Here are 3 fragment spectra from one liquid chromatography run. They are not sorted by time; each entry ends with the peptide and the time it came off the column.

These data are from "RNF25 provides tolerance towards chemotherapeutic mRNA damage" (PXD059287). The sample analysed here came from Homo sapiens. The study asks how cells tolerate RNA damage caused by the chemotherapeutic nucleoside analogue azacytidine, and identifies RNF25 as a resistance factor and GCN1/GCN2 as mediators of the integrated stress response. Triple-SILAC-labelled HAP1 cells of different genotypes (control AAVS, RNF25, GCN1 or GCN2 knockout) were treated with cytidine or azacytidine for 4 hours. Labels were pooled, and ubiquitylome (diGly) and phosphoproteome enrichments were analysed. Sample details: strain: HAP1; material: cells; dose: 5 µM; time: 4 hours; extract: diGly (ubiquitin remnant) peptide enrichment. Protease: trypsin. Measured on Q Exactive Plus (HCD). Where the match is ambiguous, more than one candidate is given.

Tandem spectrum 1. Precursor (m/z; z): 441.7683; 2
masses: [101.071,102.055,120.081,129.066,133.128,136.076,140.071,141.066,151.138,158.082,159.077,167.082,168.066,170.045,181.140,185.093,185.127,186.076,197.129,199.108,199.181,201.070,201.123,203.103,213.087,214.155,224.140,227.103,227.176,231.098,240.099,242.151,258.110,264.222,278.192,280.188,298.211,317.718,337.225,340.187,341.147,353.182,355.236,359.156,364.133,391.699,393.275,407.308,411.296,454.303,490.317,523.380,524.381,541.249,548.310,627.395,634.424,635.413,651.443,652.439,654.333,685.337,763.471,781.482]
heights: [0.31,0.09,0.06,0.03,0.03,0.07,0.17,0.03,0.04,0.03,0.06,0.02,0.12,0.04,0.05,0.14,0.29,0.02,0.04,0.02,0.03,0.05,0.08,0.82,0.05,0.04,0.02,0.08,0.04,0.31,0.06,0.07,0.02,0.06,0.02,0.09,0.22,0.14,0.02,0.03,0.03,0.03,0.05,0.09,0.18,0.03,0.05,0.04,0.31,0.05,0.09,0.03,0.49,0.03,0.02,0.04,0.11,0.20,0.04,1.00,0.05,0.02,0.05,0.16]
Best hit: TEQLIIR[Label:13C(6)15N(4)] (confident, 99%)
Fragment assignments:
imm Q: 101.071
imm E: 102.055
y1: 185.127
internal-LI-CO: 199.181
a2: 203.103
b2-H2O: 213.087
internal-QL-CO: 214.155
internal-LI: 227.176
b2: 231.098
internal-EQ-H2O: 240.099
internal-QL: 242.151
internal-EQ: 258.110
y2: 298.211
b3-H2O: 341.147
internal-QLI: 355.236
b3: 359.156
y3: 411.296
y4: 524.381
y5-NH3: 635.413
y5: 652.439
y6-H2O: 763.471
y6: 781.482
Eluted at 38.9 min

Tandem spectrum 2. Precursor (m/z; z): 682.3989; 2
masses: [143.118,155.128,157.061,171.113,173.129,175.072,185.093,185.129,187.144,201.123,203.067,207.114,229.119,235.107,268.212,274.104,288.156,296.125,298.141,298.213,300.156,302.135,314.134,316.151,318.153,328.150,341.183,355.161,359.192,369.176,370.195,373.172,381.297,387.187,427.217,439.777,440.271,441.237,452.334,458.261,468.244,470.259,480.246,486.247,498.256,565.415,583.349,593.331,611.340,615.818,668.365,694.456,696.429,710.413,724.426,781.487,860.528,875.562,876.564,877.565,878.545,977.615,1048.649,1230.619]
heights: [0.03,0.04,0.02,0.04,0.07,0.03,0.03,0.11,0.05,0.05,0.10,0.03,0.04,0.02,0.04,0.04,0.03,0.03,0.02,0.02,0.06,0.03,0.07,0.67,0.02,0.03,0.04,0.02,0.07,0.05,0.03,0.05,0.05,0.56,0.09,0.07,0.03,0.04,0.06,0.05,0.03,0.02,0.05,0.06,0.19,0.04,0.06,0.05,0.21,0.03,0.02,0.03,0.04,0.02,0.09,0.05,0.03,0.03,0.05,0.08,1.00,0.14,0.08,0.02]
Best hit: SDLAVPSELALLK[Label:13C(6)15N(2)] (confident, 99%)
Fragment assignments:
internal-AV-CO: 143.118
y1: 155.128
internal-AV: 171.113
a2: 175.072
internal-PS: 185.093
internal-LA: 185.129
internal-DL-CO: 201.123
b2: 203.067
internal-DL: 229.119
y2: 268.212
a3: 288.156
internal-PSE-H2O: 296.125
b3-H2O: 298.141
internal-LAL: 298.213
internal-DLA: 300.156
internal-PSE: 314.134
b3: 316.151
a4: 359.192
b4-H2O: 369.176
y3: 381.297
b4: 387.187
internal-PSEL: 427.217
y8(2+): 439.777
y4: 452.334
b5-H2O: 468.244
internal-PSELA: 498.256
y5: 565.415
internal-PSELAL: 611.340
y6: 694.456
y7: 781.487
y8-H2O: 860.528
y8: 878.545
y9: 977.615
y10: 1048.649
Eluted at 70.1 min

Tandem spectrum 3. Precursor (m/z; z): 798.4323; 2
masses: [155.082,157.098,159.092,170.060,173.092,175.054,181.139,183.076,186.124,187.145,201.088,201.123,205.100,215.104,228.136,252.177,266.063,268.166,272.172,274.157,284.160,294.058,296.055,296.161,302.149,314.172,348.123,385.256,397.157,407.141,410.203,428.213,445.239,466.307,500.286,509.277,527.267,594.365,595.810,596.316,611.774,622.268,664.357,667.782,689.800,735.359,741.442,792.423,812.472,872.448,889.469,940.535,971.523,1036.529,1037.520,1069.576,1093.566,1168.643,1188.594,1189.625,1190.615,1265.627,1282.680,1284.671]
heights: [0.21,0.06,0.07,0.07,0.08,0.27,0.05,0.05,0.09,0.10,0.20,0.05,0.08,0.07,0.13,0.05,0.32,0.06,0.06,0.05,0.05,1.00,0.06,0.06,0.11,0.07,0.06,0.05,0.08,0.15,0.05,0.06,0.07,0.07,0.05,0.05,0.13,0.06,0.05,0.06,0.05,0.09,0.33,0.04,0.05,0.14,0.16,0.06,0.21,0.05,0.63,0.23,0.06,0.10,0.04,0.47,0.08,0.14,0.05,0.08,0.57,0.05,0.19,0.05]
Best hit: EAINVEQAFQTIAR[Label:13C(6)] (confident, 99%)
Fragment assignments:
a2: 173.092
y1: 181.139
b2-H2O: 183.076
b2: 201.088
y2: 252.177
b3-H2O: 296.161
b3: 314.172
b4-H2O: 410.203
b4: 428.213
y4: 466.307
b5-H2O: 509.277
y5: 594.365
y6: 741.442
y7: 812.472
y8: 940.535
y9: 1069.576
y10: 1168.643
y11: 1282.680
Eluted at 69.4 min